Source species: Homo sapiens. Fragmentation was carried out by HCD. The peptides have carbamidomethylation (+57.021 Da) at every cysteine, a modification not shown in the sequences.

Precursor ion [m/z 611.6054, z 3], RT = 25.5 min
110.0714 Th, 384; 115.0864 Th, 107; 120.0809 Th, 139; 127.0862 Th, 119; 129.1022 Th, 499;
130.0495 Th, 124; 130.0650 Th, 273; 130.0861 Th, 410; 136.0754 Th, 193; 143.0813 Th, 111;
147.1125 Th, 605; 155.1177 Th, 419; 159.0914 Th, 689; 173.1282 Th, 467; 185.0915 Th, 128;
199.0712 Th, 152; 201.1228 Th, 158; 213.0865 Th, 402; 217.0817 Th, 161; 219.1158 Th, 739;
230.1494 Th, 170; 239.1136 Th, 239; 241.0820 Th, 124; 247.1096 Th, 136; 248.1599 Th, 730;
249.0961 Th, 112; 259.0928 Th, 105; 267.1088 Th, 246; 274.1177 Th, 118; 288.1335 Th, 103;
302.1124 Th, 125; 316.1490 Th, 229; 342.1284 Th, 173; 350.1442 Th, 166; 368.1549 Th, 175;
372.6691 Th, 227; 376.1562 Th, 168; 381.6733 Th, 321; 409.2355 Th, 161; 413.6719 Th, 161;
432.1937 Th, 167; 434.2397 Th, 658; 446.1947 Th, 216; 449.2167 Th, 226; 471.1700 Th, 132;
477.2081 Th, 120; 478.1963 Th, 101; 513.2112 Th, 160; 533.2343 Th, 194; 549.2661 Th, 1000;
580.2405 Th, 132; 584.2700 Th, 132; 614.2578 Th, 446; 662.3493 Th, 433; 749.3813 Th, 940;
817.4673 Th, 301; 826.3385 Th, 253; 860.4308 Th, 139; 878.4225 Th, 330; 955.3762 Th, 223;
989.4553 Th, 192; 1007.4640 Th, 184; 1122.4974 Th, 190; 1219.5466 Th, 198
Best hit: M(+15.99)VEHTPDEESIDWTK [99%]
Mods: oxidation on M1; Molecular formula: C78H117N19O30S; Intensity explained: 79%; Neutral mass: 1831.794 Da
Fragment ions: y4 = 549.2661, y6 = 749.3813, a2 = 219.1158, y2 = 248.1599, immonium W = 159.0914, y3 = 434.2397, y1 = 147.1125, y1-H2O = 129.1022, SI-CO internal = 173.1282, b5 = 614.2578, y5 = 662.3493, y1-NH3 = 130.0861, PD internal = 213.0865, immonium H = 110.0714, y7 = 878.4225, b7 = 826.3385, EH internal = 267.1088, HT internal = 239.1136, SID internal = 316.1490, b4-CH4SO = 449.2167, b8 = 955.3762, y10 = 1219.5466, y8-H2O = 989.4553, y9 = 1122.4974, y8 = 1007.4640, EHT internal = 368.1549, PDE internal = 342.1284, y2-H2O = 230.1494, b3 = 376.1562, EHT-H2O internal = 350.1442, ES internal = 217.0817, b7 2+ = 413.6719, b4 = 513.2112, SI internal = 201.1228, ES-H2O internal = 199.0712, b2 = 247.1096, PDEE internal = 471.1700, PD-CO internal = 185.0915, DW internal = 302.1124, EE-H2O internal = 241.0820, DW-CO internal = 274.1177, EH-H2O internal = 249.0961, EE internal = 259.0928, WT internal = 288.1335, b8 2+ = 478.1963